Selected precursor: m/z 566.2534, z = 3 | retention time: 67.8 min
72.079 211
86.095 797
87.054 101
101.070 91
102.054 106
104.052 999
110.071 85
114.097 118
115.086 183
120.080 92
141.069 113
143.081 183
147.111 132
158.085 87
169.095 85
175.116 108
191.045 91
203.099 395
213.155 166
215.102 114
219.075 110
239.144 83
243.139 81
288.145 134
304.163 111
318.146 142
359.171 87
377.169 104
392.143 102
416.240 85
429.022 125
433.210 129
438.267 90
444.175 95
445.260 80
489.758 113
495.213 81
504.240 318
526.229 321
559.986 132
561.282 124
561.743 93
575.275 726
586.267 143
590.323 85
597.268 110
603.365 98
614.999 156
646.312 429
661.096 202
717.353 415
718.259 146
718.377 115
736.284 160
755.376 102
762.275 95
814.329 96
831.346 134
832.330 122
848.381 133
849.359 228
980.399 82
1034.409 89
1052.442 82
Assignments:
y1: 175.116
y2: 304.163
y3: 433.210
y4: 504.240
y5: 575.275
y5(2+): 288.145
y6: 646.312
y7: 717.353
y8: 848.381
b6: 736.284
b7: 849.359
b8: 980.399
b6-H2O: 718.259
b7-H2O: 831.346
b7-NH3: 832.330
b9-NH3: 1034.409
a2: 203.099
AA-CO internal: 115.086
AA internal: 143.081
FDE internal: 392.143
L/I immonium: 86.095
N immonium: 87.054
E immonium: 102.054
M immonium: 104.052
F immonium: 120.080
Peptide call: TENFDELMAAAAEER
Reliability: secure, 99%
Modifications: none
Theoretical neutral mass: 1695.7410 Da
Bond coverage: 9 of 14
Residues the ladder does not order: T1-E6

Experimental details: The sample originates from Morus alba. Recorded for this sample: material: suspension culture cells; extract: total protein, phenol extraction, tryptic digest. Cleaved with trypsin. MS/MS on 6550 iFunnel Q-TOF LC/MS, fragmentation by CID.